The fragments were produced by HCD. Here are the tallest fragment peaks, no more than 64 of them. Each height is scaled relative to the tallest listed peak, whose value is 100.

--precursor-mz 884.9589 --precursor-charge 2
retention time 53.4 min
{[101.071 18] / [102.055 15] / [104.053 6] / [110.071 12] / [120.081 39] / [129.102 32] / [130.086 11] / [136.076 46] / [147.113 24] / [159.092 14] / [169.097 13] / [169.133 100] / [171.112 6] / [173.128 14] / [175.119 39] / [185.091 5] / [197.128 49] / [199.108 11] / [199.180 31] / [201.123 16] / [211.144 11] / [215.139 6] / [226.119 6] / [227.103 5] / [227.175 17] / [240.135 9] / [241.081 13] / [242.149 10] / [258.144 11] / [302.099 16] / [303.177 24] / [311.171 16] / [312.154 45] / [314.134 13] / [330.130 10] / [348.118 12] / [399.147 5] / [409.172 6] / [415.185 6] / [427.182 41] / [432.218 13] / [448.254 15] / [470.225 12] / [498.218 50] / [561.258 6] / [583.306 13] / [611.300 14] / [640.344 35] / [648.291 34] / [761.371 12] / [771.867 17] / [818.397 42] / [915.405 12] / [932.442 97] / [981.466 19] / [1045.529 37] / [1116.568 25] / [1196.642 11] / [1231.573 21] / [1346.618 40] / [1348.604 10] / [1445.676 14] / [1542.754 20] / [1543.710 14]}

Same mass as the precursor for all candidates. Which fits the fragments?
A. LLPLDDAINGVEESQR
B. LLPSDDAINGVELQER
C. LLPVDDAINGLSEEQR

C - LLPVDDAINGLSEEQR. The b and y ion matches total 7 for A, 6 for B and 16 for C.

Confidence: high
Assigned peaks: 175.119: y1 +R, 303.177: y2 +Q, 432.218: y3 +E, 561.258: y4 +E, 648.291: y5 +S, 761.371: y6 +L, 818.397: y7 +G, 932.442: y8 +N, 1045.529: y9 +I, 1116.568: y10 +A, 1231.573: y11 +D, 1346.618: y12 +D, 1445.676: y13 +V, 1542.754: y14 +P, 771.867: y14 2+, 227.175: b2 +LL, 915.405: y8-NH3, 199.180: a2, 240.135: int(GLS-H2O), 258.144: int(GLS), 302.099: int(DDA), 312.154: int(PVD), 330.130: int(VDD), 427.182: int(PVDD), 498.218: int(PVDDA), 611.300: int(PVDDAI), 101.071: imm Q, 102.055: imm E